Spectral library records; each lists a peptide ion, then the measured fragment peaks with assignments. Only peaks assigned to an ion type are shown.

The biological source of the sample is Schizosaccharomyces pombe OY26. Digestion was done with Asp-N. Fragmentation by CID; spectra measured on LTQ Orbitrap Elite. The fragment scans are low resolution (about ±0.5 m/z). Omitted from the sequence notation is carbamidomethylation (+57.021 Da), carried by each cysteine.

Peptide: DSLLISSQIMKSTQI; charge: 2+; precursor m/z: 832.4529
429.24   320 "b4" / 542.32   463 "b5" / 576.40   660 "y5" / 611.37   303 "b6-H2O" / 629.35   271 "b6" / 694.09   1000 "b13-H2O 2+" / 707.45   407 "y6" / 803.49   369 "y7-NH3" / 804.43   226 "y7-NH3 M+1" / 957.71   855 "b9" /
958.72   230 "b9 M+1" / 1088.64   807 "b10" / 1089.73   445 "b10 M+1" / 1122.70   418 "y10" / 1216.69   604 "b11" / 1217.61   279 "b11 M+1" / 1303.69   298 "b12" / 1404.79   796 "b13" / 1405.99   292 "b13 M+1"
Probability correct: 99%

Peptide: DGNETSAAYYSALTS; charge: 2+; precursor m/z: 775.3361
373.24   91 "y4-H2O" / 416.36   71 "b4" / 586.26   76 "b6-H2O" / 604.30   84 "b6" / 641.31   601 "y6" / 642.44   77 "y6 M+1" / 657.28   135 "b7-H2O" / 658.25   195 "b7-NH3" / 675.31   242 "b7" / 728.34   188 "b8-H2O" /
729.31   515 "b8-NH3" / 746.48   690 "b8" / 804.41   1000 "y7" / 805.51   131 "y7 M+1" / 875.45   294 "y8" / 876.32   80 "y8 M+1" / 891.40   141 "b9-H2O" / 892.33   263 "b9-NH3" / 909.38   750 "b9" / 910.52   202 "b9 M+1" /
946.36   143 "y9" / 1033.43   163 "y10" / 1054.49   78 "b10-H2O" / 1072.45   481 "b10" / 1073.29   122 "b10 M+1" / 1116.57   136 "y11-H2O" / 1134.62   81 "y11" / 1230.49   234 "b12" / 1343.58   671 "b13"
Probability correct: 99%

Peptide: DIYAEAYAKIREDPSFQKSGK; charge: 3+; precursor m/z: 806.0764
392.12   53 "b3" / 696.41   81 "y12 2+" / 767.95   80 "y20 3+" / 770.33   1000 "b13 2+" / 860.50   154 "y8-H2O" / 861.57   80 "y8-H2O M+1" / 877.67   411 "y15 2+" / 878.52   821 "y8" / 913.38   675 "y16 2+" / 968.62   88 "y17-H2O 2+"
Probability correct: 99%

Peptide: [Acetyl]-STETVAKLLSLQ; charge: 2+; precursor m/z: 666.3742
260.22   38 "y2" / 347.17   361 "y3" / 443.17   49 "b4-H2O" / 460.20   60 "y4" / 461.18   31 "b4" / 542.25   176 "b5-H2O" / 543.35   16 "b5-H2O M+1" / 560.17   55 "b5" / 561.25   20 "b5 M+1" / 573.35   77 "y5" /
631.22   164 "b6" / 632.34   18 "b6 M+1" / 701.43   112 "y6" / 702.45   13 "y6 M+1" / 772.46   177 "y7" / 773.49   35 "y7 M+1" / 871.59   34 "y8" / 872.49   58 "b8" / 873.42   15 "b8 M+1" / 972.66   33 "y9" /
985.53   1000 "b9" / 986.51   250 "b9 M+1" / 1054.54   27 "b10-H2O" / 1055.43   16 "b10-H2O M+1" / 1072.56   88 "b10" / 1073.66   19 "b10 M+1" / 1167.62   37 "b11-H2O" / 1185.64   131 "b11"
Probability correct: 99%

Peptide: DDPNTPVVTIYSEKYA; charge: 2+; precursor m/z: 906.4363
525.18   48 "b5-H2O" / 543.19   104 "b5" / 597.18   109 "y5" / 676.77   112 "y12-H2O 2+" / 722.36   45 "b7-NH3" / 739.37   54 "b7" / 760.28   304 "y6" / 782.50   438 "y14-H2O 2+" / 791.38   1000 "y14 2+" / 821.38   90 "b8-NH3" /
822.27   60 "b8-NH3 M+1" / 873.38   102 "y7" / 939.41   50 "b9" / 974.51   316 "y8" / 975.65   83 "y8 M+1" / 1034.52   139 "b10-H2O" / 1052.44   91 "b10" / 1197.51   52 "b11-H2O" / 1215.57   102 "b11" / 1269.62   679 "y11" /
1270.60   146 "y11 M+1" / 1370.65   103 "y12" / 1431.53   50 "b13" / 1559.63   41 "b14"
Probability correct: 99%